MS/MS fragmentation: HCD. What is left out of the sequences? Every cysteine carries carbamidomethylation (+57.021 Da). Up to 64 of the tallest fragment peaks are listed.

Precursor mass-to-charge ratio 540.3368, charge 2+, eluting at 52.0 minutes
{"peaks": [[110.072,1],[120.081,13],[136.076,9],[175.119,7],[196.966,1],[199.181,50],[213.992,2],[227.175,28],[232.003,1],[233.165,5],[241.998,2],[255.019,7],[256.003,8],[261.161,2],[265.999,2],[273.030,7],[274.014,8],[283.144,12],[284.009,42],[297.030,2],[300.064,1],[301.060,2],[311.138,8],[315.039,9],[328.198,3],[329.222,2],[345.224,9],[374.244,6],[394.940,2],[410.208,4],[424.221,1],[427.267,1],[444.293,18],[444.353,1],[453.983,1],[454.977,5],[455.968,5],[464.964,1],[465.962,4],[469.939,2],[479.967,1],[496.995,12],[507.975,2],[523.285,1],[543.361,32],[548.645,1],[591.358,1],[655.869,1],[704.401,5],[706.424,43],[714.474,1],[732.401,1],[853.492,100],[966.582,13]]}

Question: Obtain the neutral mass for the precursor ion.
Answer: From (m/z − 1.00728) × 2 we get 1078.659 Da.

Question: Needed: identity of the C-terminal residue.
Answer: It is arginine (R).

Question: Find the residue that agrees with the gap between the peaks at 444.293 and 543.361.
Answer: The separation is 99.068, consistent with valine (V) at residue mass 99.068.

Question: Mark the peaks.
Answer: 175.12 [y1+] | 345.22 [y3+] | 444.29 [y4+] | 543.36 [y5+] | 706.42 [y6+] | 853.49 [y7+] | 966.58 [y8+] | 227.18 [b2+] | 374.24 [b3+] | 328.20 [y3-NH3+] | 427.27 [y4-NH3+] | 199.18 [a2+] | 233.17 [int(LF-CO)] | 261.16 [int(LF)] | 283.14 [int(FY-CO)] | 311.14 [int(FY)] | 410.21 [int(FYV)] | 424.22 [int(LFY)] | 120.08 [Imm-F] | 136.08 [Imm-Y]

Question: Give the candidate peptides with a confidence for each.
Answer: ILFYVVGLR
How sure: 99%

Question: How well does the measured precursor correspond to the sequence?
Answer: A theoretical m/z of 540.3342 puts the error at +4.8 ppm.